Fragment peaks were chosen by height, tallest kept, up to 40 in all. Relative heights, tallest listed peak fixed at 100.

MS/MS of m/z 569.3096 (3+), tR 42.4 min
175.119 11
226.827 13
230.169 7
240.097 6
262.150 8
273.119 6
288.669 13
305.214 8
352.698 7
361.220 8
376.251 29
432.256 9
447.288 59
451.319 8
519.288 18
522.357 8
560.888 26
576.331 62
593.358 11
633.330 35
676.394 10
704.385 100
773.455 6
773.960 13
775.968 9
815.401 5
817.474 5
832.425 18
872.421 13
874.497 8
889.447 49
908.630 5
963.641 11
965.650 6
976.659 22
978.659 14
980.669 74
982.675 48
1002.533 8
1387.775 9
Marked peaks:
- y1 +R, 175.119
- y2 +S, 262.150
- y3 +V, 361.220
- y4 +A, 432.256
- y5 +S, 519.288
- y6 +N, 633.330
- y8 +QA, 832.425
- y9 +G, 889.447
- y10 +L, 1002.533
- b1 +[TMTpro]-A, 376.251
- b2 +A, 447.288
- b3 +E, 576.331
- b4 +Q, 704.385
- b5 +L, 817.474
- b6 +G, 874.497
- y8-NH3, 815.401
- y9-NH3, 872.421
- a4, 676.394
- int. ANS, 273.119
- whole tag, 305.214
Peptide: [TMTpro]-AAEQLGQANSAVSR - 99%
Chemical formula: C64[13C]7H121N21[15N]2O25
Monoisotopic mass: 1704.9080 Da
Explained intensity: 60%
Backbone bonds with an ion: 12 of 13
Precursor neutral mass: 1704.907 Da

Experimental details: Protease: trypsin. Run on Orbitrap Fusion Lumos.